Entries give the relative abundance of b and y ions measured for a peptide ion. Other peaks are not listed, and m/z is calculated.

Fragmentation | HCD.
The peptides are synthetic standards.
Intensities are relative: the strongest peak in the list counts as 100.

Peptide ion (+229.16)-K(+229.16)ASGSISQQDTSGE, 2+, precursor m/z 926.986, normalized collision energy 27
1. 205.082;2 [y2+]
2. 292.114;4 [y3+]
3. 393.162;4 [y4+]
4. 508.189;3 [y5+]
5. 545.337;2 [b7++]
6. 587.428;7 [b1+]
7. 609.366;8 [b8++]
8. 636.247;8 [y6+]
9. 658.465;4 [b2+]
10. 673.396;30 [b9++]
11. 730.909;100 [b10++]
12. 745.497;3 [b3+]
13. 764.306;3 [y7+]
14. 781.433;66 [b11++]
15. 802.519;2 [b4+]
16. 824.949;58 [b12++]
17. 851.338;7 [y8+]
18. 853.460;30 [b13++]
19. 889.551;4 [b5+]
20. 964.422;1 [y9+]
21. 1002.635;15 [b6+]
22. 1089.667;7 [b7+]
23. 1217.725;8 [b8+]
24. 1345.784;4 [b9+]
25. 1460.811;2 [b10+]

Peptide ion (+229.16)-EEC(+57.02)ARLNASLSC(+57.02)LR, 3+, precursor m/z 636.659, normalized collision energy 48
1. 175.119;100 [y1+]
2. 288.203;13 [y2+]
3. 359.213;41 [b1+]
4. 368.195;8 [y6++]
5. 438.216;12 [b5++]
6. 448.234;7 [y3+]
7. 488.255;46 [b2+]
8. 494.758;2 [b6++]
9. 535.266;17 [y4+]
10. 551.779;14 [b7++]
11. 587.298;10 [b8++]
12. 630.814;16 [b9++]
13. 648.286;29 [b3+]
14. 687.356;4 [b10++]
15. 719.323;14 [b4+]
16. 730.872;2 [b11++]
17. 735.382;12 [y6+]
18. 775.382;2 [y13++]
19. 806.419;10 [y7+]
20. 875.424;1 [b5+]
21. 920.462;12 [y8+]
22. 1033.546;8 [y9+]
23. 1173.588;1 [b8+]
24. 1260.620;2 [b9+]

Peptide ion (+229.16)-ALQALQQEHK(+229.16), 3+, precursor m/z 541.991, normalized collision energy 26
1. 257.171;60 [y2++]
2. 301.207;4 [b1+]
3. 321.692;11 [y3++]
4. 376.276;62 [y1+]
5. 385.722;20 [y4++]
6. 414.291;6 [b2+]
7. 449.751;17 [y5++]
8. 506.293;8 [y6++]
9. 513.335;100 [y2+]
10. 613.387;85 [b4+]
11. 624.849;28 [b9++]
12. 642.377;45 [y3+]
13. 662.383;7 [y9++]
14. 726.471;61 [b5+]
15. 770.436;33 [y4+]
16. 854.530;42 [b6+]
17. 898.494;10 [y5+]
18. 982.588;9 [b7+]
19. 1111.631;21 [b8+]

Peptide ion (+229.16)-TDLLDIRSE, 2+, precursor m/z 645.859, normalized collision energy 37
1. 148.060;2 [y1+]
2. 235.092;5 [y2+]
3. 331.218;5 [b1+]
4. 391.194;3 [y3+]
5. 446.245;27 [b2+]
6. 504.278;100 [y4+]
7. 528.816;5 [b7++]
8. 559.329;18 [b3+]
9. 572.332;2 [b8++]
10. 619.305;2 [y5+]
11. 672.413;13 [b4+]
12. 732.389;1 [y6+]
13. 787.440;82 [b5+]
14. 845.473;13 [y7+]
15. 900.524;4 [b6+]
16. 960.500;4 [y8+]

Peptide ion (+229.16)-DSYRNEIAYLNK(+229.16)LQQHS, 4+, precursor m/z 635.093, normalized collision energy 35
1. 106.050;1 [y1+]
2. 243.109;53 [y2+]
3. 345.197;14 [b1+]
4. 371.167;5 [y3+]
5. 376.200;6 [b4++]
6. 432.229;2 [b2+]
7. 433.222;2 [b5++]
8. 497.743;16 [b6++]
9. 499.226;4 [y4+]
10. 542.309;2 [y7++]
11. 554.285;9 [b7++]
12. 589.804;31 [b8++]
13. 595.292;4 [b3+]
14. 598.851;2 [y8++]
15. 612.310;2 [y5+]
16. 642.688;91 [b12+++]
17. 648.360;2 [y14+++]
18. 671.335;38 [b9++]
19. 680.383;60 [y9++]
20. 715.901;6 [y10++]
21. 723.069;100 [b14+++]
22. 727.878;11 [b10++]
23. 765.755;83 [b15+++]
24. 772.443;4 [y11++]
25. 784.899;6 [b11++]
26. 1020.070;4 [b13++]
27. 1084.099;2 [b14++]

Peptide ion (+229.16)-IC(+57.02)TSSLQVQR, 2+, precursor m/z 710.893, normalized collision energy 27
1. 175.119;85 [y1+]
2. 303.178;11 [y2+]
3. 343.254;100 [b1+]
4. 402.246;12 [y3+]
5. 503.285;29 [b2+]
6. 530.305;8 [y4+]
7. 604.333;17 [b3+]
8. 643.389;7 [y5+]
9. 691.365;21 [b4+]
10. 730.421;12 [y6+]
11. 778.397;29 [b5+]
12. 817.453;20 [y7+]
13. 891.481;24 [b6+]
14. 918.500;23 [y8+]
15. 1019.539;39 [b7+]
16. 1078.531;63 [y9+]
17. 1118.608;21 [b8+]
18. 1246.666;18 [b9+]

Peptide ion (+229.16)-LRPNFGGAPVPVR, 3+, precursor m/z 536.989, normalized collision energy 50
1. 175.119;100 [y1+]
2. 186.124;3 [y3++]
3. 250.181;4 [b2++]
4. 274.187;5 [y2+]
5. 343.254;29 [b1+]
6. 355.729;4 [b4++]
7. 371.240;49 [y3+]
8. 457.774;12 [b6++]
9. 470.309;7 [y4+]
10. 486.285;56 [b7++]
11. 499.355;5 [b2+]
12. 521.803;25 [b8++]
13. 567.361;24 [y5+]
14. 570.330;6 [b9++]
15. 638.398;4 [y6+]
16. 695.420;9 [y7+]
17. 710.451;3 [b4+]
18. 752.441;15 [y8+]
19. 899.510;5 [y9+]
20. 914.541;3 [b6+]
21. 971.562;19 [b7+]
22. 1013.553;4 [y10+]
23. 1042.599;11 [b8+]
24. 1110.605;8 [y11+]

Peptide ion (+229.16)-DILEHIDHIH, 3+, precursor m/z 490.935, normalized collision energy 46
1. 156.077;100 [y1+]
2. 269.161;10 [y2+]
3. 345.197;70 [b1+]
4. 406.220;2 [y3+]
5. 419.237;17 [b5++]
6. 458.281;56 [b2+]
7. 521.247;2 [y4+]
8. 533.293;7 [b7++]
9. 571.365;39 [b3+]
10. 634.331;1 [y5+]
11. 700.408;51 [b4+]
12. 837.467;7 [b5+]
13. 1065.578;3 [b7+]

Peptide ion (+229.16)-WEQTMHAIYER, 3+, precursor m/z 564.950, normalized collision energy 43
1. 175.119;87 [y1+]
2. 394.706;6 [y6++]
3. 416.250;44 [b1+]
4. 467.225;17 [y3+]
5. 521.753;4 [b6++]
6. 545.292;100 [b2+]
7. 580.309;28 [y4+]
8. 651.346;58 [y5+]
9. 673.351;79 [b3+]
10. 774.398;44 [b4+]
11. 788.405;23 [y6+]
12. 905.439;17 [b5+]
13. 919.445;5 [y7+]
14. 1020.493;3 [y8+]